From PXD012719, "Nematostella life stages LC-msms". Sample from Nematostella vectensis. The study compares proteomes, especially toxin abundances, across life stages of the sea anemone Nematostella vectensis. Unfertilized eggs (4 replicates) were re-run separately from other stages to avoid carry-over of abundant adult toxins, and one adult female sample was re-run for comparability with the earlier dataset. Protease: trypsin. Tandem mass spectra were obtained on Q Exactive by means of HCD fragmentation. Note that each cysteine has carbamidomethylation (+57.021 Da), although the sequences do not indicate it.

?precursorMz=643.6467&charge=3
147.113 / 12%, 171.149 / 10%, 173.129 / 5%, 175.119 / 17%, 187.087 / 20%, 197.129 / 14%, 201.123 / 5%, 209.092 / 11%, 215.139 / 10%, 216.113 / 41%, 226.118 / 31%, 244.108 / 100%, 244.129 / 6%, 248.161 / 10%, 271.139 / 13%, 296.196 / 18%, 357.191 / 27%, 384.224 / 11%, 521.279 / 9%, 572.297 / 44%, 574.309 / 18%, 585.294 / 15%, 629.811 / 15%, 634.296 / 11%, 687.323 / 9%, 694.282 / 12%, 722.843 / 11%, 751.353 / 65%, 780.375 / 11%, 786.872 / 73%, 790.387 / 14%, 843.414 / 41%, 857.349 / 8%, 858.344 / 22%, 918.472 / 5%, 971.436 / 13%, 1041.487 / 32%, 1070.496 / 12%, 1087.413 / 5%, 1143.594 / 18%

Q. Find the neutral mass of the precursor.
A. The neutral mass is 1927.918 Da, from (m/z − 1.00728) × 3.

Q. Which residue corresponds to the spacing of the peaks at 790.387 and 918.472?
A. Here the gap is 128.085, a match for lysine (K) with its residue mass of 128.095.

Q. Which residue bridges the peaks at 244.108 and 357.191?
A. Gap of 113.083 observed, consistent with residue mass 113.084 for leucine or isoleucine (L/I).

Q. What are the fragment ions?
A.
y1 175.119
a2 216.113
PQ internal 226.118
b2 244.108
b3 357.191
y9^2+ 572.297
y4 574.309
y10^2+ 629.811
y11^2+ 687.323
y12^2+ 722.843
y13^2+ 751.353
y14^2+ 786.872
y6 790.387
y15^2+ 843.414
y7 918.472
y9 1143.594

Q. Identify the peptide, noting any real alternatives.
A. GWLAGADDPQKTDVHYR
Confidence: 99%

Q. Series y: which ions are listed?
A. y1, y4, y6, y7, y9, y10, y11, y12, y13, y14 and y15.

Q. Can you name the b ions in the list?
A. b2 and b3.

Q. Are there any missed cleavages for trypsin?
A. Yes: after K11 (1 in all).